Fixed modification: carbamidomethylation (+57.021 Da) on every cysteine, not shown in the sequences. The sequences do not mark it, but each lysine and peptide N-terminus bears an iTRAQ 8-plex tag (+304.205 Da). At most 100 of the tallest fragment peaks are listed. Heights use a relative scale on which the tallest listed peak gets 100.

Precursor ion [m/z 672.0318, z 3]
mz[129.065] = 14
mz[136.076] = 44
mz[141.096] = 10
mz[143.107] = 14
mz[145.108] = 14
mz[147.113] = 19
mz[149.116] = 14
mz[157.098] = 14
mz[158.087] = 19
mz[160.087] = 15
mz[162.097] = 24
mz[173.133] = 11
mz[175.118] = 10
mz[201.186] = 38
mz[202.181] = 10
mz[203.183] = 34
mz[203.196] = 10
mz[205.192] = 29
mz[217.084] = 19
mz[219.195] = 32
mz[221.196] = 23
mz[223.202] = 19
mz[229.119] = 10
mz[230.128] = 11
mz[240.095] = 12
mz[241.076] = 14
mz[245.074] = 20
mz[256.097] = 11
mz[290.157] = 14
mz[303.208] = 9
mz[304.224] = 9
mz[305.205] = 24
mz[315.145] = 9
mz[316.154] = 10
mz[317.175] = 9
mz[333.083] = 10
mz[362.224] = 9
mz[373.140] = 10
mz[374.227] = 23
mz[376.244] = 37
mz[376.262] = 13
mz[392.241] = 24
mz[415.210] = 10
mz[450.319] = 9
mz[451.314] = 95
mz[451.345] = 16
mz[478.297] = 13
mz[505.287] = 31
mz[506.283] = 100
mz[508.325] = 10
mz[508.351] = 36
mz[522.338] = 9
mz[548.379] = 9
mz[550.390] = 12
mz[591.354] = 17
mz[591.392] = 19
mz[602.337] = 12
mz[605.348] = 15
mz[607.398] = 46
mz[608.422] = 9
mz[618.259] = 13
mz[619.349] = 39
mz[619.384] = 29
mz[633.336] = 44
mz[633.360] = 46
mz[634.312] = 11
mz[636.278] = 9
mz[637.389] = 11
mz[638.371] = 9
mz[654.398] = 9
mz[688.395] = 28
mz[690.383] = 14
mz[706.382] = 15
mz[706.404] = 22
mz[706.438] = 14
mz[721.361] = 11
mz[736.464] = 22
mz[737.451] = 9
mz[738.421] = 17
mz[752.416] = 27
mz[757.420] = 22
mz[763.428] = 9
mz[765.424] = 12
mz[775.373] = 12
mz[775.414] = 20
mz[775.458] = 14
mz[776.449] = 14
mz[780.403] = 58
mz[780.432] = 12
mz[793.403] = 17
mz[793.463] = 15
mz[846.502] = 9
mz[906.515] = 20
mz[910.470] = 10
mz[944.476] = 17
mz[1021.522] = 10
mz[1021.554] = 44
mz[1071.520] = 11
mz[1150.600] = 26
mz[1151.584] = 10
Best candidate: SNLSSLDEQEGVK
Certainty: firm
Could also be: none found
PTMs: only the fixed ones | Intensity explained: 27% | Bond coverage: 11 of 12 | Protein: gamma-glutamylcyclotransferase (GGCT, A0ABI7Y8X8) | Observed mass: 2013.074 Da
Fragment ions:
| m/z | ion |
|---|---|
| 392.24 | b1 |
| 451.31 | y1 |
| 478.30 | a2 |
| 506.28 | b2 |
| 550.39 | y2 |
| 602.34 | b3-NH3 |
| 607.40 | y3 |
| 619.38 | b3 |
| 688.40 | b4-H2O |
| 706.40 | b4 |
| 736.46 | y4 |
| 775.41 | b5-H2O |
| 846.50 | y5-H2O |
| 906.52 | b6 |
| 1021.55 | b7 |
| 1150.60 | b8 |

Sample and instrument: The biological material was derived from Felis catus. Experimental condition: time: 7 days post-infection. Enzyme: trypsin. Mass spectrometer used: TripleTOF 5600.